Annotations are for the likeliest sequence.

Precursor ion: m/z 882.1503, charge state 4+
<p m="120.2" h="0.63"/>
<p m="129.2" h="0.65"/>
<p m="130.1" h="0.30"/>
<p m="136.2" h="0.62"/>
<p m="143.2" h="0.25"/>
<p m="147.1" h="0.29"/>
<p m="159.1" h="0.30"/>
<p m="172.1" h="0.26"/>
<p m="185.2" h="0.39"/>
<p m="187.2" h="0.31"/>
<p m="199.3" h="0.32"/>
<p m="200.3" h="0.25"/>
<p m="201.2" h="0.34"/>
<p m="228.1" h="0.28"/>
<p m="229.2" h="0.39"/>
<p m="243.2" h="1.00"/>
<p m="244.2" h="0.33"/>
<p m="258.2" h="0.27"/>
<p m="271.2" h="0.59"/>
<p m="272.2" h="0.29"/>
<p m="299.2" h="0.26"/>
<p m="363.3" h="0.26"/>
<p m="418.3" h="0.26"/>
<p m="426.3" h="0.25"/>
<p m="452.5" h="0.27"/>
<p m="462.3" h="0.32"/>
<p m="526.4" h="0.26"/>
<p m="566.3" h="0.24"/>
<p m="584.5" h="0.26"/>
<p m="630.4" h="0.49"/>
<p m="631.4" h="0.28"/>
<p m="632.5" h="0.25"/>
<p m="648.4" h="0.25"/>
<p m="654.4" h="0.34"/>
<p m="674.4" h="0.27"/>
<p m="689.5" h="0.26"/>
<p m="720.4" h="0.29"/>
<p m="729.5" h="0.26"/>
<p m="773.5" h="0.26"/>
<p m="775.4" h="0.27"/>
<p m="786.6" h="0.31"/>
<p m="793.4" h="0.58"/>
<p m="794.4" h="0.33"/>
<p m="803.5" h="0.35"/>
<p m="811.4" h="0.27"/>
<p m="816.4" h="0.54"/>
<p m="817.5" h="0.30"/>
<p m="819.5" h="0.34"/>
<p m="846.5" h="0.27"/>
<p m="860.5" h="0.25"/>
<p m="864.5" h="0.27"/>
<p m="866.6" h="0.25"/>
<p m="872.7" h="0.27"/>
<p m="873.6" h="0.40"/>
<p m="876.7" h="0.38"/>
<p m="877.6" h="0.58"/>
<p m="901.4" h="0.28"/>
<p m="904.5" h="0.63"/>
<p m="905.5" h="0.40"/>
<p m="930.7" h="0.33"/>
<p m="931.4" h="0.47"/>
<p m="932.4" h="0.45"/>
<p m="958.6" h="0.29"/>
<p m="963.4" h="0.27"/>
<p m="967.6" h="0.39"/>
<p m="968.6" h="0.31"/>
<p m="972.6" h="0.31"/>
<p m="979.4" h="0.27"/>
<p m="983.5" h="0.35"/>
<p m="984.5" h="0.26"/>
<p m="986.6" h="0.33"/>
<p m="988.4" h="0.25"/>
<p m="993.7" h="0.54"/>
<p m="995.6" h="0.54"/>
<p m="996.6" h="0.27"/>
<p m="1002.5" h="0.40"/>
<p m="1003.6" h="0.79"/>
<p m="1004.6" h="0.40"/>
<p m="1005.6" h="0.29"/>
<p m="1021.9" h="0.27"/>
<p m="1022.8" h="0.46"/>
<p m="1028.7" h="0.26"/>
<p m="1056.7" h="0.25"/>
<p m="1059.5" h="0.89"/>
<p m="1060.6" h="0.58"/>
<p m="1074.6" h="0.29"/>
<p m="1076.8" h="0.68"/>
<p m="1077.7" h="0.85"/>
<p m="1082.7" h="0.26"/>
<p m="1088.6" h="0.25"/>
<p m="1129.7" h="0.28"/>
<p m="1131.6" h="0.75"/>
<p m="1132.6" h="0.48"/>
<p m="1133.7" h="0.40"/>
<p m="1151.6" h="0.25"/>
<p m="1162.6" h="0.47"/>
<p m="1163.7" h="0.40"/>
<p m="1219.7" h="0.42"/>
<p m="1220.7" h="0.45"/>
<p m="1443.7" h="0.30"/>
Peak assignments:
y1: 147.1
y5: 566.3
y6: 729.5
y7: 816.4
y8: 931.4
y9: 1002.5
y14: 1443.7
y15 2+: 786.6
y16 2+: 866.6
y18 2+: 995.6
y19 2+: 1076.8
b1: 172.1
b2: 271.2
b3: 418.3
b5: 648.4
b6: 811.4
b7: 958.6
y1-H2O: 129.2
a2: 243.2
b5-H2O or y12 2+: 630.4
y10 or b8: 1059.5
Imm-F: 120.2
Imm-Y: 136.2
y7 isotope: 817.5
Sequence: [Carbamidomethyl]-NVFETYFTSNIYEEC[Carbamidomethyl]KPSSIGADSYNGFTK
Probability correct: 80%
Measured neutral mass: 3524.572 Da

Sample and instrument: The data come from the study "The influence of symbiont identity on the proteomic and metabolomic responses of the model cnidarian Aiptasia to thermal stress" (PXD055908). Sample from Exaiptasia diaphana. Conditions of this sample: material: host tissue fraction (symbionts removed). The proteins underwent trypsin digestion. The mass spectrometer used was Orbitrap Fusion Lumos, with HCD as the fragmentation method. Low-resolution MS/MS; allow 0.5 m/z on fragment masses.